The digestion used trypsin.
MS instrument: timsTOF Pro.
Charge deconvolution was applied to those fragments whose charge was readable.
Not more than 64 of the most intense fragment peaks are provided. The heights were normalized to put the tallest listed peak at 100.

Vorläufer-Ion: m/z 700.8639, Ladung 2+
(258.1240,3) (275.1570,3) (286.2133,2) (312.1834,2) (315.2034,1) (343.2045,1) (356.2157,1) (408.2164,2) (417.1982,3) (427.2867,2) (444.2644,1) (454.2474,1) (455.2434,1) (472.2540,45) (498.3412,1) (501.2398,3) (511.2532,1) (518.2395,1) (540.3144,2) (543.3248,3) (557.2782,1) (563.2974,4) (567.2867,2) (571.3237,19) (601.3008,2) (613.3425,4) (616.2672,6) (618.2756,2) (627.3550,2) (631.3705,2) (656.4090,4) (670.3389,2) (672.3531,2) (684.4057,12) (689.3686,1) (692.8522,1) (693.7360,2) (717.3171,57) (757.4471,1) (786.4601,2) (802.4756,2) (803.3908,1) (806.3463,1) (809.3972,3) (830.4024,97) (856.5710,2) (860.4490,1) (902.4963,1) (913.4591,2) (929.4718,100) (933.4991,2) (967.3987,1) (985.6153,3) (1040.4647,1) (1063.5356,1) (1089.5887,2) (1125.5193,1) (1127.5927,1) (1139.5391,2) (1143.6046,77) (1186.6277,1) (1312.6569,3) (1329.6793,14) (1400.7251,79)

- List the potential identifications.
  #1 AWK(hib)VLTDYYR (strong, 90%)

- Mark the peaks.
  b2 (258.1240); int K(hib)VL (427.2867); a3 (444.2644); b3-H2O (454.2474); b3 (472.2540); y3 (501.2398); a4 (543.3248); y8-H2O^2 (563.2974); b4 (571.3237); y4 (616.2672); a5 (656.4090); b5 (684.4057); y5 (717.3171); y6 (830.4024); y7 (929.4718); b8 (1063.5356); y8 (1143.6046); y9-NH3 (1312.6569); y9 (1329.6793); p (1400.7251)

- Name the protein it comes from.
  Bifunctional 3'-phosphoadenosine 5'-phosphosulfate synthase 2 (Papss2, O88428), residues 606 to 615; the same sequence is also encoded elsewhere (other genes: 1).

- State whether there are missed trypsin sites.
  No missed cleavages.